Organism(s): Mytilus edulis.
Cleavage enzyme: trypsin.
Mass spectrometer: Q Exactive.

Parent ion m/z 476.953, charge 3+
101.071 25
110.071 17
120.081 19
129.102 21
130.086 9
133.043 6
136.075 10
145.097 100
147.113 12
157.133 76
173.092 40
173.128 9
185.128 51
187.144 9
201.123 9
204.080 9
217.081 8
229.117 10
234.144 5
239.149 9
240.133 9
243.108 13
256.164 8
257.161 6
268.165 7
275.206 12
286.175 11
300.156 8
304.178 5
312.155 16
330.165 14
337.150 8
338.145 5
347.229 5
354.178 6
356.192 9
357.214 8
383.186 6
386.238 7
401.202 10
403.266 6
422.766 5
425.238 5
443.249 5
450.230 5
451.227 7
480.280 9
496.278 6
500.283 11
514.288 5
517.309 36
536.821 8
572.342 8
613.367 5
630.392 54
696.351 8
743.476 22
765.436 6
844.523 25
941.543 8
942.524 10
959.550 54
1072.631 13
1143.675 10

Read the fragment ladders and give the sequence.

Precursor neutral mass is 1427.837 Da (m/z 476.953, charge state 3+).

y ladder from the C-terminus, baseline water + proton = 19.018:
y1 147.113: +128.095 = K
y2 275.206: +128.093 = K
y3 403.266: +128.060 = Q
y4 517.309: +114.043 = N
y5 630.392: +113.083 = L/I
y6 743.476: +113.084 = L/I
y7 844.523: +101.047 = T
y8 959.550: +115.027 = D
y9 1072.631: +113.081 = L/I
y10 1143.675: +71.044 = A
Between the last y ion and the whole peptide (MH+): 285.17 = residues not identified by this step

b ladder (N-terminus first), start = proton (1.007):
b2 173.092: +172.085 = perhaps A + T (order unknown)
b3 286.175: +113.083 = L/I
b4 357.214: +71.039 = A

Together the steps give (172.085 Da)LALDTLLNQKK, with each open stretch written as its mass. L is written for L/I.

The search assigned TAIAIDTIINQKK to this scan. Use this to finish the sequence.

172.085: TA, 172.085 by calculation
Whole peptide: calculated 1427.835 Da, measured 1427.837.

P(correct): 0.99
Matched peaks: 101.07 [immonium Q], 129.10 [y1-H2O], 130.09 [y1-NH3], 145.10 [a2], 147.11 [y1], 157.13 [internal-AI-CO], 173.09 [b2], 185.13 [internal-AI], 201.12 [internal-ID-CO], 217.08 [internal-DT], 229.12 [internal-ID], 243.11 [internal-NQ], 256.16 [internal-AIA], 257.16 [internal-QK], 268.17 [b3-H2O], 275.21 [y2], 286.18 [b3], 300.16 [internal-AID], 312.16 [internal-IDT-H2O], 330.17 [internal-IDT], 356.19 [internal-INQ], 357.21 [b4], 386.24 [y3-NH3], 401.20 [internal-AIDT], 403.27 [y3], 422.77 [y7++], 443.25 [internal-IDTI], 480.28 [y8++], 500.28 [y4-NH3], 517.31 [y4], 536.82 [y9++], 572.34 [y10++], 613.37 [y5-NH3], 630.39 [y5], 743.48 [y6], 844.52 [y7], 941.54 [y8-H2O], 942.52 [y8-NH3], 959.55 [y8], 1072.63 [y9], 1143.68 [y10]